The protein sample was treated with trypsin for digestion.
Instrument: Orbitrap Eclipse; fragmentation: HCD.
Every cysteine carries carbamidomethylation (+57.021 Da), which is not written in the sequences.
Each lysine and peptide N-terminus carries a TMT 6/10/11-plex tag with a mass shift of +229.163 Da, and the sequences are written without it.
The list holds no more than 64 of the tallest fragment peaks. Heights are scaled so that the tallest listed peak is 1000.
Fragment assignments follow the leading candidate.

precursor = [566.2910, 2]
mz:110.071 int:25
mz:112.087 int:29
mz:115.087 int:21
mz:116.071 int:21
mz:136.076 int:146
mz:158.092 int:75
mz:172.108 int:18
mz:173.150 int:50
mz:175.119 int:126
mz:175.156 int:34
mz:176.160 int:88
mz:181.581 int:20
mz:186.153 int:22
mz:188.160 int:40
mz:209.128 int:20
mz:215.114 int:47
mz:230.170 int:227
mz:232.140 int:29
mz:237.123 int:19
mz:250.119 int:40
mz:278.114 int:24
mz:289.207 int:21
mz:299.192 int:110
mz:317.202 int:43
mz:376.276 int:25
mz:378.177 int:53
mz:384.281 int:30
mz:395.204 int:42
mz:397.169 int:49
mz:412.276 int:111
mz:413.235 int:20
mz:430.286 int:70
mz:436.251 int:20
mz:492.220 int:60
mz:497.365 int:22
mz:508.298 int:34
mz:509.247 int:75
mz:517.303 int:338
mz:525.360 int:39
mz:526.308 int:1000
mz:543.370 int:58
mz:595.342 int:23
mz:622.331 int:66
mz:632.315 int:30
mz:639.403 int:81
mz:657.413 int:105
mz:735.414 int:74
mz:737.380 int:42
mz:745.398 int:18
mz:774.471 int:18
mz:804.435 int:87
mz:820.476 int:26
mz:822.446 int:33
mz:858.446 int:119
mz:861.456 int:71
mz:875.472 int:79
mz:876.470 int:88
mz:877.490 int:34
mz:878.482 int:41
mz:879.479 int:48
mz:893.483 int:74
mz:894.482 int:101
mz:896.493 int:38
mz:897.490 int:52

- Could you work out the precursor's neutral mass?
  Mass (neutral) 1130.567 Da, computed as (m/z − 1.00728) × 2.

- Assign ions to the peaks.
  y1 +R	175.119
y2 +G	232.140
y3 +Y	395.204
y4 +N	509.247
y5 +I	622.331
y6 +L	735.414
b1 +S(ph)	397.169
b4 +LIN	737.380
y1-NH3	158.092
y2-NH3	215.114
y3-NH3	378.177
y4-NH3	492.220
b2-H3PO4	412.276
b3-H3PO4	525.360
b4-H3PO4	639.403
a3	595.342
prec-H3PO4^2	517.303
immonium R-NH3	112.087
immonium Y	136.076
tag ion	230.170

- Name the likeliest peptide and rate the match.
  S(ph)LINYGR 0.99

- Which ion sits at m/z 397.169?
  Assignment for m/z 397.169: b1, i.e. the first residue (S), charge 1+.

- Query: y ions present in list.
  y1, y2, y3, y4, y5 and y6.

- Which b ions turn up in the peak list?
  b1 and b4.

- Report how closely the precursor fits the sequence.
  The theoretical m/z is 566.2917, which gives an error of -1.2 ppm.